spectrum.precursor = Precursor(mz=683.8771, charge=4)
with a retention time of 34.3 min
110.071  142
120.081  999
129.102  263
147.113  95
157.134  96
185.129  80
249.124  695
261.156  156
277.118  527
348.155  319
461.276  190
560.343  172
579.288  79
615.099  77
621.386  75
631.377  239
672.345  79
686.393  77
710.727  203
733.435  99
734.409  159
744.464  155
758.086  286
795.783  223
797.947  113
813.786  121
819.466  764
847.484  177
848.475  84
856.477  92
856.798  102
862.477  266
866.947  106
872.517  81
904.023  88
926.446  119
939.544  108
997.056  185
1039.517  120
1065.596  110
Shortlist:
#1 FEALAAHDAIVESHGALKQLAVSLNK, 0.99
PTMs: none; Calculated mass: 2731.4657 Da; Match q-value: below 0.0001; Protein's organism: Cellulophaga lytica; Observed mass: 2731.479 Da; Residues the ladder does not order: L4-A5, S13-H14, G15-L17, S23-L24
Fragment matches:
110.071  142 H immonium
120.081  999 F immonium
129.102  263 y1-H2O
147.113  95 y1
157.134  96 internal AL-CO
185.129  80 internal AL
249.124  695 a2
261.156  156 y2
277.118  527 b2
348.155  319 b3
461.276  190 y4
560.343  172 y5
579.288  79 unknown
615.099  77 unknown
621.386  75 y12++
631.377  239 y6
672.345  79 unknown
686.393  77 unknown
710.727  203 y20+++
733.435  99 y14++
734.409  159 y21+++
744.464  155 y7
758.086  286 b22+++
795.783  223 y23+++
797.947  113 y15++
813.786  121 unknown
819.466  764 y24+++
847.484  177 y16++
848.475  84 unknown
856.477  92 unknown
856.798  102 unknown
862.477  266 y25+++
866.947  106 b17++
872.517  81 y8
904.023  88 y17++
926.446  119 b9
939.544  108 y18++
997.056  185 y19++
1039.517  120 b10
1065.596  110 y20++

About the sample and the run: The study's record names Cellulophaga lytica and Pseudosulfitobacter pseudonitzschiae. Sample conditions: material: cells from agar colonies; medium: RMAR agar (1.2% agar). Proteolysis: trypsin. The mass spectrometer used was Orbitrap Exploris 480, with HCD as the fragmentation method.